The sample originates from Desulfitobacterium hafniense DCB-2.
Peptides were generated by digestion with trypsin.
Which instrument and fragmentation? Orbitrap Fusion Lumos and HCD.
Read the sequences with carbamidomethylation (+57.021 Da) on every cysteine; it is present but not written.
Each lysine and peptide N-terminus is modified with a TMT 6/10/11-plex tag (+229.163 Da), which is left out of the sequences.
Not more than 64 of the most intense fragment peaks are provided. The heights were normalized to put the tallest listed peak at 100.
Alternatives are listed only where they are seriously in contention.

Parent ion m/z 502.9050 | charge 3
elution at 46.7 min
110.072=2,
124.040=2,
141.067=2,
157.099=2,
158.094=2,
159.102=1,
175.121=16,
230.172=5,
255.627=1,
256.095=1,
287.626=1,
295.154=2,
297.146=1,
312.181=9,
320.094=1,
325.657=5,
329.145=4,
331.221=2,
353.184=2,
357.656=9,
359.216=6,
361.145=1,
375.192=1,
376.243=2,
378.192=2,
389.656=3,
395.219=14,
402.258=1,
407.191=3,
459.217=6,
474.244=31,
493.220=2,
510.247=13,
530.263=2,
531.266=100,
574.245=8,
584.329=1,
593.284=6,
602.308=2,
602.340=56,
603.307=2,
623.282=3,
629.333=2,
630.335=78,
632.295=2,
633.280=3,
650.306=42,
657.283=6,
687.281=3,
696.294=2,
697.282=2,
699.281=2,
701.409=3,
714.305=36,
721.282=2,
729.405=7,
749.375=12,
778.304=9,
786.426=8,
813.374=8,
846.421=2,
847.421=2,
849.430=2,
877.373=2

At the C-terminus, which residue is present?
Arginine, i.e. R.

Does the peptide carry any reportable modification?
Yes, report oxidation on M7 and oxidation on M9.

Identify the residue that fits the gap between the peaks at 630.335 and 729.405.
Taking the difference yields 99.070, in agreement with valine (V), residue mass 99.068.

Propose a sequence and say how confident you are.
EDGVVGM(+15.99)DM(+15.99)HR
Match confidence: 99%

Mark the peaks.
y1 (175.12), y2 (312.18), y3 (459.22), y4 (574.25), y4^2 (287.63), y5 (721.28), y5^2 (361.15), y6 (778.30), y6^2 (389.66), y7 (877.37), b1 (359.22), b2 (474.24), b3 (531.27), b4 (630.34), b5 (729.41), b6 (786.43), y1-NH3 (158.09), y2-NH3 (295.15), y3-CH4SO (395.22), y4-CH4SO (510.25), y4-CH4SO^2 (255.63), y5-CH4SO (657.28), y5-CH4SO^2 (329.15), y6-CH4SO (714.31), y6-CH4SO^2 (357.66), y7-CH4SO (813.37), a1 (331.22), a4 (602.34), a5 (701.41), GV internal (157.10), GM(+15.99)D internal (320.09), immonium H (110.07), cleaved tag (230.17)

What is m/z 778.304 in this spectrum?
m/z 778.304 is assigned as y6, that is, the last 6 residues (GMDMHR), charge 1+.

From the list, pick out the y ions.
y1, y2, y3, y4, y5, y6 and y7.

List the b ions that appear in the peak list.
b1, b2, b3, b4, b5 and b6.